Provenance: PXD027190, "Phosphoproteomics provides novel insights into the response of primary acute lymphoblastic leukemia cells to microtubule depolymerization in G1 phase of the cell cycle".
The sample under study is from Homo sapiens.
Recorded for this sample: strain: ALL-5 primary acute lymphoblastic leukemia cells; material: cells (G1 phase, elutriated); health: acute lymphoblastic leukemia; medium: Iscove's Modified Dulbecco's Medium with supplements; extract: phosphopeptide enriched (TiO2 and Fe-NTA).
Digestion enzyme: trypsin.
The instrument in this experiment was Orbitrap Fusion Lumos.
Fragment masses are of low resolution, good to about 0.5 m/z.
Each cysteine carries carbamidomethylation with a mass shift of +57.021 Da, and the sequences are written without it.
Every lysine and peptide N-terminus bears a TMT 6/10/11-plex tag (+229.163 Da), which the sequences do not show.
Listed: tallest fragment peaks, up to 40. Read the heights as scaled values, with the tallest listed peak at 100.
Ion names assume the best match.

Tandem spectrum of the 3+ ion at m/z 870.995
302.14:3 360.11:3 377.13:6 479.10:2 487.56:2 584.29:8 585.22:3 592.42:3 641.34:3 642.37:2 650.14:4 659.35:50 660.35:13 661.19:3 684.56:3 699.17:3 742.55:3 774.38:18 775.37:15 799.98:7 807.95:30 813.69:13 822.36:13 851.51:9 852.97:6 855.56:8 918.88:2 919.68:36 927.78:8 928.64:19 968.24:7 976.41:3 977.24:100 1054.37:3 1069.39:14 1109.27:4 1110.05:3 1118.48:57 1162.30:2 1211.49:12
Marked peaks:
- 377.13: y3 +WDG
- 659.35: y6 +PGQ
- 774.38: y7 +D
- 592.42: b8^2
- 855.56: b12^2
- 919.68: b13^2 +Q
- 977.24: b14^2 +D
- 641.34: y6-H2O
- 479.10: b7-H3PO4^2
- 684.56: b10-H3PO4^2
- 927.78: b14-H3PO4^2
- 976.41: b15-H3PO4^2
- 1069.39: b17-H3PO4^2
- 1162.30: b18-H3PO4^2
- 660.35: y6+i
Peptide: RVS(+79.97)ADSEEDS(+79.97)DEQDPGQWDG
P(correct): 0.50
Other candidates: RVSADS(+79.97)EEDS(+79.97)DEQDPGQWDG (prob. 0.45)
Localization is not certain.
Taxon: Homo sapiens
Observed mass: 2609.963 Da